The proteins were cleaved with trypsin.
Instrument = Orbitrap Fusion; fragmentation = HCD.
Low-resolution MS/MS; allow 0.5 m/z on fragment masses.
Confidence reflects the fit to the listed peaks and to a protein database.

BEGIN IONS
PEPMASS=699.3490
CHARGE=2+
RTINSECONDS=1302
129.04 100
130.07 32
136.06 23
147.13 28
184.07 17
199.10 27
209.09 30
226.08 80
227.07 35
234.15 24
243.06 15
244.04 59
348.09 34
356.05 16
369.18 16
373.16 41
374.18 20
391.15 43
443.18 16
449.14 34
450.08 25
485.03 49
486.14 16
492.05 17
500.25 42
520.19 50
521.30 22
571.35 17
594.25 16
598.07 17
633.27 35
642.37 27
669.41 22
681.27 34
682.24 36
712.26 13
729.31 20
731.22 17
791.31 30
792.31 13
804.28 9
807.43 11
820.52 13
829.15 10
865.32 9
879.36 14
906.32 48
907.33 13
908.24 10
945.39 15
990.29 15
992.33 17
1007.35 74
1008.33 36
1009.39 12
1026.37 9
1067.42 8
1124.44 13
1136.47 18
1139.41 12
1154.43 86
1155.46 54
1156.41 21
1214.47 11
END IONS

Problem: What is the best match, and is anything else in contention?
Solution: DKFTDSAIATNSK
Reliability: 99%

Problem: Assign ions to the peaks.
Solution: {"129.04": "y_1-H2O", "1154.43": "y_11", "226.08": "b_2-H2O", "1007.35": "y_10", "244.04": "b_2", "1155.46": "y_11 M+1", "520.19": "y_5", "906.32": "y_9", "391.15": "b_3", "373.16": "b_3-H2O", "1008.33": "y_10 M+1", "633.27": "y_6", "348.09": "y_3", "449.14": "y_4", "791.31": "y_8", "147.13": "y_1", "234.15": "y_2", "521.30": "y_5 M+1", "1136.47": "y_11-H2O or a_11", "492.05": "b_4", "907.33": "y_9 M+1", "792.31": "y_8 M+1"}

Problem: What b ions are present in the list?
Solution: b2, b3 and b4.